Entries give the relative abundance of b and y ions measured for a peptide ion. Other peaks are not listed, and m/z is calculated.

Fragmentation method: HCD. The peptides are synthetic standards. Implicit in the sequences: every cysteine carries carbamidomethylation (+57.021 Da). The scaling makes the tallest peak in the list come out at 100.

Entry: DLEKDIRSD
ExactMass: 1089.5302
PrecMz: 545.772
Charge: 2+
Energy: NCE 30
mass_to_charge: [490.262, 605.289, 488.259, 733.384, 229.118, 862.427, 431.717, 601.283, 367.196, 435.738, 358.161, 377.178, 486.256, 479.254, 221.077, 714.367]
i: [100, 82, 75, 72, 62, 59, 46, 37, 27, 17, 15, 12, 8, 7, 5, 5]
assignment: ["y4", "y5", "y8 2+", "y6", "b2", "y7", "y7 2+", "b5", "y6 2+", "b7 2+", "b3", "y3", "b4", "b8 2+", "y2", "b6"]

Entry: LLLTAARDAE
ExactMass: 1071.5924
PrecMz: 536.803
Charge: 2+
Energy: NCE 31
mass_to_charge: [846.432, 227.175, 733.348, 632.300, 148.060, 561.263, 959.516, 340.259, 423.719, 490.226, 925.547, 441.307, 480.261, 219.098, 367.177, 463.277]
i: [100, 72, 72, 34, 16, 15, 15, 7, 3, 3, 3, 2, 2, 1, 1, 1]
assignment: ["y8", "b2", "y7", "y6", "y1", "y5", "y9", "b3", "y8 2+", "y4", "b9", "b4", "y9 2+", "y2", "y7 2+", "b9 2+"]

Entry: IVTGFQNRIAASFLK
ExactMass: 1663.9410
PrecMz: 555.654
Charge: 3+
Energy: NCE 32
mass_to_charge: [726.902, 776.436, 676.378, 213.160, 147.113, 260.197, 647.867, 574.333, 407.265, 494.297, 565.334, 636.372, 749.456, 1019.600, 1147.658]
i: [100, 17, 16, 14, 10, 9, 6, 4, 3, 3, 2, 2, 1, 1, 1]
assignment: ["y13 2+", "y14 2+", "y12 2+", "b2", "y1", "y2", "y11 2+", "y10 2+", "y3", "y4", "y5", "y6", "y7", "y9", "y10"]

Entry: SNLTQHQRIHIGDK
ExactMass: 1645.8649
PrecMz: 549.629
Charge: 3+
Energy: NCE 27
mass_to_charge: [666.860, 723.402, 202.082, 552.307, 750.887, 616.336, 483.778, 780.424, 147.113, 315.166, 608.321, 319.161, 432.245, 483.249, 664.863, 693.373, 262.140, 416.214, 419.748, 539.791, 569.304, 681.331]
i: [100, 93, 48, 23, 21, 18, 9, 9, 8, 8, 8, 6, 5, 3, 3, 3, 2, 2, 2, 2, 2, 2]
assignment: ["y11 2+", "y12 2+", "b2", "y9 2+", "b13 2+", "y10 2+", "y8 2+", "y13 2+", "y1", "b3", "b10 2+", "y3", "y4", "b8 2+", "b11 2+", "b12 2+", "y2", "b4", "y7 2+", "b9 2+", "y5", "b6"]